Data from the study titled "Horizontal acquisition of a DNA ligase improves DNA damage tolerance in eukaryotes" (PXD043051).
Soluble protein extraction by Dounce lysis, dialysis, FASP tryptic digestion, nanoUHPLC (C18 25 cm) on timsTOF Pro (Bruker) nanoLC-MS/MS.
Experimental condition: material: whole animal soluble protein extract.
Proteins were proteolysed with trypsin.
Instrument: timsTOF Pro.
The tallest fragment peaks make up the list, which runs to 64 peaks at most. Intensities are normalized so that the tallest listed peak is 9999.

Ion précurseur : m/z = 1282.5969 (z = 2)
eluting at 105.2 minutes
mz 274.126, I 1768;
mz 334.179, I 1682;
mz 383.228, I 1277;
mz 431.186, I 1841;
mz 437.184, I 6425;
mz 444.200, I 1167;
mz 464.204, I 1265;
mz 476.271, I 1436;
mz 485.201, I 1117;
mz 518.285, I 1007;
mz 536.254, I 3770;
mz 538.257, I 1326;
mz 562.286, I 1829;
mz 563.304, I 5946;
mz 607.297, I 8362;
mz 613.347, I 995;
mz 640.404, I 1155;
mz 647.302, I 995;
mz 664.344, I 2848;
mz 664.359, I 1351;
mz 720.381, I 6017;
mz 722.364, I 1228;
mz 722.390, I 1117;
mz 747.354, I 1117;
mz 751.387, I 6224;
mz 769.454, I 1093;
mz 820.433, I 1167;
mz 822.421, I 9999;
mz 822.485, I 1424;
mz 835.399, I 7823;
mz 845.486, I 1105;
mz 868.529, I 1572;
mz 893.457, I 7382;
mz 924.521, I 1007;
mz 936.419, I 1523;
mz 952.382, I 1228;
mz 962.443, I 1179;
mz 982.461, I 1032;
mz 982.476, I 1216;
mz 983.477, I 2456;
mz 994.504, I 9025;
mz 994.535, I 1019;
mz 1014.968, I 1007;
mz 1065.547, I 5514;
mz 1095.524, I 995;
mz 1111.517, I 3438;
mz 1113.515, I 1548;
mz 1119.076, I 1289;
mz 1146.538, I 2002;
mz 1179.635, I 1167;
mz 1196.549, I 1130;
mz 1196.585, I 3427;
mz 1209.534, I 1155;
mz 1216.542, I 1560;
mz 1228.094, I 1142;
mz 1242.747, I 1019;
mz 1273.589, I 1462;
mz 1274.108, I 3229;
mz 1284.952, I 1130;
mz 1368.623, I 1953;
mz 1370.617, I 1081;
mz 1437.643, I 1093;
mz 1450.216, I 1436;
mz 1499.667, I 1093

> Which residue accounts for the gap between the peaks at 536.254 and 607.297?
For a gap of 71.043, the match is alanine (A), with residue mass 71.037.

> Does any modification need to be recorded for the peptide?
Affirmative: carbamidomethylation on C2.

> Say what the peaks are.
476.271: y(4); 563.304: y(5); 664.344: y(6); 751.387: y(7); 822.421: y(8); 893.457: y(9); 994.504: y(10); 1065.547: y(11); 1196.585: y(12); 1014.968: y(19) 2+; 274.126: b(2); 437.184: b(3); 536.254: b(4); 607.297: b(5); 720.381: b(6); 835.399: b(7); 982.476: b(8); 1111.517: b(9); 1368.623: b(11); 1499.667: b(12); 1273.589: prec-H2O 2+; 1274.108: prec-NH3 2+; 334.179: internal YVA

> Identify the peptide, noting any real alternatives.
LC(cam)YVALDFEQEMATAASTSSLEK (99%)

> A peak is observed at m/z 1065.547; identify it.
The ion y(11) accounts for m/z 1065.547: the last 11 residues (ATAASTSSLEK), charge 1+.

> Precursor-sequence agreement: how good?
Calculated m/z 1282.5984 implies an error of -1.2 ppm.